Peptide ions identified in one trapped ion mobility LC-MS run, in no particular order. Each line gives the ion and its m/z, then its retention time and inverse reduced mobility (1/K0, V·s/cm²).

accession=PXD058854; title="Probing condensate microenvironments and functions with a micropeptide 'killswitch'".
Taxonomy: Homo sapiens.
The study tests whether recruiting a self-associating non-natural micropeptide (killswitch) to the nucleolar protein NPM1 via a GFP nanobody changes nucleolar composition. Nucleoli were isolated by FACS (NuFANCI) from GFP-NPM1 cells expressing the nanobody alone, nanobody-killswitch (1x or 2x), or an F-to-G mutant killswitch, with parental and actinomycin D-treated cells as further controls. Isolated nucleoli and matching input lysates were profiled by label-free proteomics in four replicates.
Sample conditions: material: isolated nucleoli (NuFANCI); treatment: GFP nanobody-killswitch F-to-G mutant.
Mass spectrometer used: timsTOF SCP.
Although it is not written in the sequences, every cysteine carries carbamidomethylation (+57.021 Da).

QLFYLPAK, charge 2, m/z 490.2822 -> 1/K0 0.826, RT 38.7 min
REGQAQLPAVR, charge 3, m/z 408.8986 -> 1/K0 0.698, RT 17.7 min
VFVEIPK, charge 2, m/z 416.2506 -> 1/K0 0.753, RT 32.7 min
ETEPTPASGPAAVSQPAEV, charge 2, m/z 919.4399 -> 1/K0 1.090, RT 30.1 min
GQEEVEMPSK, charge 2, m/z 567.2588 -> 1/K0 0.864, RT 17.0 min
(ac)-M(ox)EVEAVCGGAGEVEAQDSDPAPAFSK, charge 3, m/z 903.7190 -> 1/K0 1.098, RT 38.1 min
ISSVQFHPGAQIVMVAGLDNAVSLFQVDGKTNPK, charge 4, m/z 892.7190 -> 1/K0 1.075, RT 58.1 min
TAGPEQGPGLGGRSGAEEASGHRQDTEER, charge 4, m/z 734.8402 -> 1/K0 0.951, RT 13.5 min
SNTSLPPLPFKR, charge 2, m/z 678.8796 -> 1/K0 0.954, RT 35.6 min
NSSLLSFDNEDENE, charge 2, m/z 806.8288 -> 1/K0 1.025, RT 38.7 min
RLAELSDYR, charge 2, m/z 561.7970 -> 1/K0 0.895, RT 21.0 min
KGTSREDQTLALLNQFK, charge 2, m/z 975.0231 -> 1/K0 1.164, RT 39.0 min
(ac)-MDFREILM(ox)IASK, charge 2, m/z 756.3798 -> 1/K0 1.065, RT 60.6 min
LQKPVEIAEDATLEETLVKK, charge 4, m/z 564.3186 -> 1/K0 0.896, RT 38.8 min
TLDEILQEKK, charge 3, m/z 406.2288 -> 1/K0 0.697, RT 26.8 min
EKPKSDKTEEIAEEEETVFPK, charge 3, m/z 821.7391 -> 1/K0 0.963, RT 28.6 min
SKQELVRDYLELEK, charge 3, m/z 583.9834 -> 1/K0 0.865, RT 32.2 min
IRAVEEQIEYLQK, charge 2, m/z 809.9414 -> 1/K0 1.058, RT 30.6 min
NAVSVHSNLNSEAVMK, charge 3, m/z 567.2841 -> 1/K0 0.776, RT 23.2 min
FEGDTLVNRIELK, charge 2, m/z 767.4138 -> 1/K0 1.057, RT 37.9 min
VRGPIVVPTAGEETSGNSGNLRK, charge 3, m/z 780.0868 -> 1/K0 1.044, RT 25.0 min
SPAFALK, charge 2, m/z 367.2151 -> 1/K0 0.722, RT 24.8 min
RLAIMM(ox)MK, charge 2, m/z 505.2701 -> 1/K0 0.858, RT 26.4 min
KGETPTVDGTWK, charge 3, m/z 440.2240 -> 1/K0 0.734, RT 19.7 min
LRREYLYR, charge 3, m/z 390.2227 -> 1/K0 0.730, RT 14.8 min
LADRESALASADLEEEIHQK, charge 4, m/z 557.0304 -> 1/K0 0.861, RT 31.9 min
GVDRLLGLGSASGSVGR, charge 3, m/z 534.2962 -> 1/K0 0.859, RT 34.9 min
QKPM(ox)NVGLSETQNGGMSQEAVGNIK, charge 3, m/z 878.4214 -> 1/K0 0.981, RT 30.5 min
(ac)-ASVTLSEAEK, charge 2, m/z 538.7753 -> 1/K0 0.868, RT 27.3 min
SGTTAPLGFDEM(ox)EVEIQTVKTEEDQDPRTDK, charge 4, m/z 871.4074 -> 1/K0 1.001, RT 38.1 min
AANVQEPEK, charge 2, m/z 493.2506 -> 1/K0 0.796, RT 11.3 min
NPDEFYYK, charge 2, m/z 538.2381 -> 1/K0 0.857, RT 23.0 min
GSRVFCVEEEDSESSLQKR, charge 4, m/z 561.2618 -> 1/K0 0.828, RT 23.4 min
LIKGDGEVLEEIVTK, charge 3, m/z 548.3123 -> 1/K0 0.770, RT 39.3 min
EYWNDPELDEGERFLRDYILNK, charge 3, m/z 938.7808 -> 1/K0 1.027, RT 55.7 min
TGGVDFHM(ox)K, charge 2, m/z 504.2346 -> 1/K0 0.824, RT 13.6 min
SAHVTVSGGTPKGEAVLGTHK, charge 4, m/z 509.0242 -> 1/K0 0.831, RT 17.4 min
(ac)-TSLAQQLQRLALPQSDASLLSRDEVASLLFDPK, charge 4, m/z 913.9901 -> 1/K0 1.154, RT 62.9 min
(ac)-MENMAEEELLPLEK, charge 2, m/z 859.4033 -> 1/K0 1.127, RT 54.7 min
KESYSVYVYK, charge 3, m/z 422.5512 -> 1/K0 0.723, RT 22.1 min
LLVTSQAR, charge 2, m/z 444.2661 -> 1/K0 0.802, RT 17.8 min
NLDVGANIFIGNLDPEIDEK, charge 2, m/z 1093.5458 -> 1/K0 1.227, RT 54.6 min
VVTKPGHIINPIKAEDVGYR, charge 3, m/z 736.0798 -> 1/K0 0.920, RT 27.8 min
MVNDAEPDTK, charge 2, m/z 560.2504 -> 1/K0 0.846, RT 12.4 min
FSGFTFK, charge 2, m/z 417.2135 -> 1/K0 0.740, RT 34.7 min
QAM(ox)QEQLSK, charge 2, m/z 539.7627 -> 1/K0 0.837, RT 11.2 min
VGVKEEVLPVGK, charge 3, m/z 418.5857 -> 1/K0 0.777, RT 25.8 min
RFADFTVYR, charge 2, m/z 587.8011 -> 1/K0 0.900, RT 30.7 min
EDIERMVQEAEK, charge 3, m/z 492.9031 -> 1/K0 0.759, RT 31.2 min
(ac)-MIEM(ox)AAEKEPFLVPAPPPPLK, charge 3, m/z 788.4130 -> 1/K0 1.028, RT 54.6 min
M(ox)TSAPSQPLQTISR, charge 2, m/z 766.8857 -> 1/K0 1.009, RT 25.1 min
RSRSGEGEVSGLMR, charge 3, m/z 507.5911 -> 1/K0 0.802, RT 16.6 min
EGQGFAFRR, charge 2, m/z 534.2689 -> 1/K0 0.852, RT 19.1 min
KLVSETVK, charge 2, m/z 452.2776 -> 1/K0 0.813, RT 12.7 min
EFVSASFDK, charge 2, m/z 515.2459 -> 1/K0 0.838, RT 27.3 min
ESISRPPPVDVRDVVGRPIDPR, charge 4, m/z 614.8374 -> 1/K0 0.877, RT 34.6 min
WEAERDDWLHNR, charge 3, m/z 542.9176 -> 1/K0 0.811, RT 25.9 min
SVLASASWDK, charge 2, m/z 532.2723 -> 1/K0 0.845, RT 27.6 min
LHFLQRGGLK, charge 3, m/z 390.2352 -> 1/K0 0.707, RT 21.7 min
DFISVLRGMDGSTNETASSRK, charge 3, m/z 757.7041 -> 1/K0 0.988, RT 42.7 min
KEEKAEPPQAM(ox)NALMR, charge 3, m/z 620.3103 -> 1/K0 0.814, RT 20.0 min
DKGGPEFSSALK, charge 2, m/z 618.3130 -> 1/K0 0.921, RT 22.4 min